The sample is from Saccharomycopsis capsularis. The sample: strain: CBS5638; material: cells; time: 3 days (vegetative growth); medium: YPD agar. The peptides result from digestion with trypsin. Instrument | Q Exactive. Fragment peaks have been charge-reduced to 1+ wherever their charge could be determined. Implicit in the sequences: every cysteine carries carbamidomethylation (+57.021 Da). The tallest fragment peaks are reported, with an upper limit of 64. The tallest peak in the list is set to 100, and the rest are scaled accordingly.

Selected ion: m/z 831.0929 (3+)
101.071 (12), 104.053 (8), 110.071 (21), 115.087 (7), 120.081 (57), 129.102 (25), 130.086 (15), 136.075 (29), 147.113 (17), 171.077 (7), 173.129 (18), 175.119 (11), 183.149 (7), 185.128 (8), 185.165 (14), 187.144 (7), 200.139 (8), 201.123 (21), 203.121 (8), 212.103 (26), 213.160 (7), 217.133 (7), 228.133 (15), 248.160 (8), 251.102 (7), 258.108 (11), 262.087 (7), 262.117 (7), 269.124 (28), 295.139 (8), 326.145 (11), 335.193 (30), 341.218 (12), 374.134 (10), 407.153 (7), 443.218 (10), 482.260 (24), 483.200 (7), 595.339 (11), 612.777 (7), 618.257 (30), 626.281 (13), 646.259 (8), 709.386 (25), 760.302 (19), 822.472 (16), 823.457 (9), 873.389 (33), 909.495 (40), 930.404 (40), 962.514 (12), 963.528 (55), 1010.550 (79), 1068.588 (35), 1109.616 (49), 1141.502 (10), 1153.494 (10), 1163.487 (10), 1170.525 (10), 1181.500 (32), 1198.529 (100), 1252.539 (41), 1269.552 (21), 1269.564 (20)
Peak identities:
104.053: Imm-M
110.071: Imm-H
120.081: Imm-F
129.102: y1-H2O
130.086: y1-NH3
136.075: Imm-Y
147.113: y1
173.129: int. VT-CO
185.128: int. AI
185.165: int. IV-CO
200.139: int. NL-CO
201.123: int. VT
203.121: a2
212.103: int. PN
213.160: int. IV
228.133: int. NL
248.160: y2
269.124: int. GPN
326.145: int. GPNG
335.193: y3
341.218: int. LNL
482.260: y4
483.200: b4
595.339: y5
626.281: b12-H2O++
646.259: b5
709.386: y6
760.302: b6
822.472: y7
873.389: b7
909.495: y8
930.404: b8
1010.550: y9
1109.616: y10
1141.502: b10
1170.525: a11
1181.500: b11-NH3
1198.529: b11
1252.539: b12-NH3
1269.564: b12
Rank 1: VMDHYNLGPNGAIVTSLNLFSTK [99%]
PTMs: none; Monoisotopic mass: 2490.2577 Da; Precursor error: -0.3 ppm; Residues the ladder does not order: V1-H4, P9-N10